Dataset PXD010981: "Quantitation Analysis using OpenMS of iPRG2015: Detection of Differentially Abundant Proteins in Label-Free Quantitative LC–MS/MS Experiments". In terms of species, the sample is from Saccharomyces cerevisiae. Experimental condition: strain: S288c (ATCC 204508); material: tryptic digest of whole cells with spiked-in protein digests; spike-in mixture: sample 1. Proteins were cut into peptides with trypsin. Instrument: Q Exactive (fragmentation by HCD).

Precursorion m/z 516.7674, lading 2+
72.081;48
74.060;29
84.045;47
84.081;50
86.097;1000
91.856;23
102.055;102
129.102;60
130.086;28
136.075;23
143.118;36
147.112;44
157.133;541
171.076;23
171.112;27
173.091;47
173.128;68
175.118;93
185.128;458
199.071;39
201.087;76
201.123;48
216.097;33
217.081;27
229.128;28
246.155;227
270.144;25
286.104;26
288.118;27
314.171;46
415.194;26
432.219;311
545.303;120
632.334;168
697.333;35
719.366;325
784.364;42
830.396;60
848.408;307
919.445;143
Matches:
#1 LAESSIGEAR [99%]
Mass error: -4.3 ppm
Matched intensity: 90%
Bonds covered: 8 of 9
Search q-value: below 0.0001
Protein match: Translation machinery-associated protein 22 (TMA22, P47089)
Location: 59-68
Species: Saccharomyces cerevisiae
Precursor neutral mass: 1031.520 Da
Identified fragments: 84.045: imm(E-H2O), 86.097: imm(L/I), 102.055: imm(E), 143.118: internal-IG-CO, 157.133: a2, 171.112: internal-IG, 173.091: internal-AE-CO, 173.128: internal-SI-CO, 175.118: y1, 185.128: b2, 199.071: internal-ES-H2O, 201.087: internal-AE, 201.123: internal-SI, 217.081: internal-ES, 229.128: y2-NH3, 246.155: y2, 288.118: internal-AES, 314.171: b3, 415.194: y4-NH3, 432.219: y4, 545.303: y5, 632.334: y6, 719.366: y7, 830.396: y8-H2O, 848.408: y8, 919.445: y9